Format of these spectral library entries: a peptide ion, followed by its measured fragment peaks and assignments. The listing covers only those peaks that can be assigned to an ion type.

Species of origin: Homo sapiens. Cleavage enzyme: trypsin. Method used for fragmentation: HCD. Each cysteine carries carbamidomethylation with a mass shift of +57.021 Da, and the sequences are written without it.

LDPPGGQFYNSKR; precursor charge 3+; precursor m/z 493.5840
120.081=17 imm(F)
136.076=34 imm(Y)
155.082=5 internal-PG
175.119=17 y1
201.123=17 a2
229.117=15 b2
340.161=8 internal-PGGQ
385.197=23 y10^3+
390.246=12 y3
417.548=60 y11^3+
437.215=19 internal-PPGGQ
500.255=5 y8^2+
504.289=29 y4
528.765=17 y9^2+
568.284=4 y10-18^2+
568.781=8 y10-17^2+
577.291=100 y10^2+
584.281=18 internal-PPGGQF
617.308=5 y11-17^2+
625.818=73 y11^2+
650.329=5 y5-17
667.353=20 y5
814.421=14 y6
1056.521=14 y9
1153.577=12 y10
Match confidence: 0.99

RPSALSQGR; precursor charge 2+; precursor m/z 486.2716
112.087=12 imm(R-17)
157.108=21 y1-18
158.092=14 y1-17
175.119=27 y1
215.113=8 y2-17
408.221=10 y8^2+
412.230=5 b4
447.230=7 y4
477.266=29 precursor-18^2+
477.758=100 precursor-17^2+
497.318=5 a5
525.313=15 b5
560.311=5 y5
594.331=5 b6-18
612.344=13 b6
631.351=6 y6
712.409=7 a7
718.382=17 y7
740.404=7 b7
780.399=5 b8-17
797.424=16 b8
815.435=72 y8
Match confidence: 0.99